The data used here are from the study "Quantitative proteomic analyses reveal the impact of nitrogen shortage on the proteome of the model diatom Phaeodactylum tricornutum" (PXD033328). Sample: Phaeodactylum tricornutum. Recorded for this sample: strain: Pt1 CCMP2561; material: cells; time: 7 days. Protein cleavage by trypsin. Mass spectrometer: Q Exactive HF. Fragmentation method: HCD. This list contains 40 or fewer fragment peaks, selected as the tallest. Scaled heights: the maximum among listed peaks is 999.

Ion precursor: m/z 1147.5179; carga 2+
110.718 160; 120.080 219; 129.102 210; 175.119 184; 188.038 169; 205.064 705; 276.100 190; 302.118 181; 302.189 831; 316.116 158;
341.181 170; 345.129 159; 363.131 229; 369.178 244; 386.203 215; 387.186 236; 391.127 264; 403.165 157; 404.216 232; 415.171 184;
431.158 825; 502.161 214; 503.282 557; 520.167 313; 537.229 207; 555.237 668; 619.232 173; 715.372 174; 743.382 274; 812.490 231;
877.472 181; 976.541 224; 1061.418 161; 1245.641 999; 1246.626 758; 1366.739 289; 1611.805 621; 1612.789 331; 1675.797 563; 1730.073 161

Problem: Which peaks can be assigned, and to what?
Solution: y3 +QEK = 404.216, y4 +V = 503.282, y7 +NFI = 877.472, y8 +V = 976.541, y11 +PGD = 1245.641, y15 = 1675.797, b2 +GM(+15.99) = 205.064, b3 +A = 276.100, b4 +D = 391.127, b5 +E = 520.167, b6 +V = 619.232, y1-18 = 129.102, y3-18 = 386.203, y3-17 = 387.186, b5-18 = 502.161, b6-64 = 555.237, a4 = 363.131, int PGM(+15.99) = 302.118, int PGDV = 369.178, int PGM(+15.99)E = 431.158, imm F = 120.080

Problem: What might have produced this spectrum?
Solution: GM(+15.99)ADEVPGM(+15.99)EPGDVNFIVQEK 0.99

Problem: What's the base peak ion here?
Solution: mz=1245.641; ion=y11; description=the last 11 residues (PGDVNFIVQEK), charge 1+

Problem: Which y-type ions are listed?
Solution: y3, y4, y7, y8, y11 and y15.

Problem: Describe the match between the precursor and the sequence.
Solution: The error is -1.3 ppm relative to the theoretical m/z of 1147.5194.

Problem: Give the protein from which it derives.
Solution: J domain-containing protein (PHATRDRAFT_38015, B7G4P7), residues 213 to 233.